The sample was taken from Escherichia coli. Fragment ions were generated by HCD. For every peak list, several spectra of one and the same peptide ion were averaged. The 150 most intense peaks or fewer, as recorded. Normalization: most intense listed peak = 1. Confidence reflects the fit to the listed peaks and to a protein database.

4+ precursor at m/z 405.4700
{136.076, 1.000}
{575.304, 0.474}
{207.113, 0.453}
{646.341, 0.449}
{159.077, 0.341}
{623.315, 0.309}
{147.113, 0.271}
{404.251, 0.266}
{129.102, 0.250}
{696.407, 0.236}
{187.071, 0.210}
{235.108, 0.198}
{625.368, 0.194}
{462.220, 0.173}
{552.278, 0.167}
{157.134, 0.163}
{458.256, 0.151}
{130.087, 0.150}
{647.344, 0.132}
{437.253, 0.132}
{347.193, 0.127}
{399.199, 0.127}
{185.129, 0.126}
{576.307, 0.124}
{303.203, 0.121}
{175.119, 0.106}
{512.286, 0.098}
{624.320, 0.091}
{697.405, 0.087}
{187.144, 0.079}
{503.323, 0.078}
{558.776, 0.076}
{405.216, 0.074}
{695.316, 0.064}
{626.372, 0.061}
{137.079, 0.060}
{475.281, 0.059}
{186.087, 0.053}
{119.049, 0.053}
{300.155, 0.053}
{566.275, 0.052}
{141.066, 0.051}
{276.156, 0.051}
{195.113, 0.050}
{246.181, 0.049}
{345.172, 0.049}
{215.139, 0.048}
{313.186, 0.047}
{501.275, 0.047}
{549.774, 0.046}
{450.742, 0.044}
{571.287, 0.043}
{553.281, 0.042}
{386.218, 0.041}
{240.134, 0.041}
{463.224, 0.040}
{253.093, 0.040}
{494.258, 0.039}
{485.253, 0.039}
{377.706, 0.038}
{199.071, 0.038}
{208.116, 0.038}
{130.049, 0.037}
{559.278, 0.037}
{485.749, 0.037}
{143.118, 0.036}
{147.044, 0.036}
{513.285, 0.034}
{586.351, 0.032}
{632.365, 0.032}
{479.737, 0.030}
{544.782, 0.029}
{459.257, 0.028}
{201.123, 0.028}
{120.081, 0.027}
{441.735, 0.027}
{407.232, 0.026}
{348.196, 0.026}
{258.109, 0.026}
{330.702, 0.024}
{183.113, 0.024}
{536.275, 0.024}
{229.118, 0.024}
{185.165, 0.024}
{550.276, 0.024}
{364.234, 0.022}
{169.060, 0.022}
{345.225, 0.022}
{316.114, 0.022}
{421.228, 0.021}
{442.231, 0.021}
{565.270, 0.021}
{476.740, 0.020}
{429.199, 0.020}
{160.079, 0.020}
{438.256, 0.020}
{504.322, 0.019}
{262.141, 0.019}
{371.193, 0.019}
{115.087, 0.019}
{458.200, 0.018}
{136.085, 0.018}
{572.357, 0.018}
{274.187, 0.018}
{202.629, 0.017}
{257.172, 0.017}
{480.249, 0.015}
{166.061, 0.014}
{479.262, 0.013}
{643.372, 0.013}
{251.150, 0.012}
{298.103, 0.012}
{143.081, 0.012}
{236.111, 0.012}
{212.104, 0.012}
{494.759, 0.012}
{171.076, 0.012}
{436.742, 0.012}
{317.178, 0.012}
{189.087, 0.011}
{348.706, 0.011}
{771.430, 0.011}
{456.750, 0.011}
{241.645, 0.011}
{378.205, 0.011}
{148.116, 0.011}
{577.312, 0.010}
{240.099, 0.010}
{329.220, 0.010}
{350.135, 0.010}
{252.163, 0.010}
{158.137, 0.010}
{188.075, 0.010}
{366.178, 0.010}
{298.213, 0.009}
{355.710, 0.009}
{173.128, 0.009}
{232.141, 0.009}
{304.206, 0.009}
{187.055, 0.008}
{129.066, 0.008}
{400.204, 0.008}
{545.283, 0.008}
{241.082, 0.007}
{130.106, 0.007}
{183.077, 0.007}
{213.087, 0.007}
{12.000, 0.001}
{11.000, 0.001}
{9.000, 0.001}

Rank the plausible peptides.
RGMLKGQESEVTGVK, probability 99%

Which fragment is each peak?
147.113 y1, 246.181 y2, 303.203 y3, 202.629 y4 2+, 503.323 y5, 252.163 y5 2+, 632.365 y6, 345.172 b3, 458.256 b4, 586.351 b5, 643.372 b6, 771.430 b7, 386.218 b7 2+, 450.742 b8 2+, 494.258 b9 2+, 558.776 b10 2+, 129.102 y1-H2O, 130.087 y1-NH3, 625.368 b6-H2O, 313.186 b6-H2O 2+, 377.706 b7-NH3 2+, 441.735 b8-H2O 2+, 442.231 b8-NH3 2+, 485.253 b9-H2O 2+, 549.774 b10-H2O 2+, 317.178 a3, 130.106 y1-H2O 13C, 148.116 y1 13C, 304.206 y3 13C, 378.205 b7-NH3 2+ 13C, 459.257 b4 13C, 485.749 b9-H2O 2+ 13C, 494.759 b9 2+ 13C, 504.322 y5 13C, 550.276 b10-H2O 2+ 13C, 559.278 b10 2+ 13C, 626.372 b6-H2O 13C

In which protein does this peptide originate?
Elongation factor G (fusA, P0A6M8), residues 639 to 653.

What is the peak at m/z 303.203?
The ion observed at m/z 303.203 is y3. It represents the last 3 residues (GVK), charge 1+.